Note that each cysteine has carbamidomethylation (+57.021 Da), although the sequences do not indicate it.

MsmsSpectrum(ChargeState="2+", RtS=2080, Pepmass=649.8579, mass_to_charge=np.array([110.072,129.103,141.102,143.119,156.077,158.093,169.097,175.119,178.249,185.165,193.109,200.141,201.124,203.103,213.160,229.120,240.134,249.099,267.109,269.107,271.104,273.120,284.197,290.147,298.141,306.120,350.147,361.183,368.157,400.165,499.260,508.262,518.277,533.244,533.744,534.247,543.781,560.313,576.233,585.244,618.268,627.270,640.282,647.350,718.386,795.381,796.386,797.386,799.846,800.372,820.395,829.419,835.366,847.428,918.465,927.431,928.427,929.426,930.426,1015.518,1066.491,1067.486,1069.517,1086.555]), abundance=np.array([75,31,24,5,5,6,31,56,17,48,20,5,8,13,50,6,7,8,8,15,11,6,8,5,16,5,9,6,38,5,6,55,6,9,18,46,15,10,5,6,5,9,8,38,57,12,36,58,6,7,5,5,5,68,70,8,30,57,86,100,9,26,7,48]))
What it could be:
* LVAPAEASSNLAR | almost certain
Mods: none
Formula: C55H95N17O19
Share of listed intensity explained: 49%
Backbone bonds with an ion: 8 of 12
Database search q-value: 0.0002
Order not fixed by the main ion series: L1-V2, S9-A12
Fragment ions:
y1: 175.119
y5: 560.313
y6: 647.350
y7: 718.386
y8: 847.428
y9: 918.465
y10: 1015.518
y10^2: 508.262
y11: 1086.555
y11^2: 543.781
b2: 213.160
b3: 284.197
y1-NH3: 158.093
y8-H2O: 829.419
y10-H2O^2: 499.260
a2: 185.165
internal AP-CO: 141.102
internal AP: 169.097
internal APA: 240.134
internal PAE: 298.141

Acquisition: Species of origin: Moorella thermoacetica ATCC 39073. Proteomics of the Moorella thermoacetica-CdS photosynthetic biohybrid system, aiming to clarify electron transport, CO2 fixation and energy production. Conditions of this sample: strain: ATCC 39073. The digest was prepared with trypsin. Spectra were acquired by HCD fragmentation; the instrument was Orbitrap Fusion Lumos.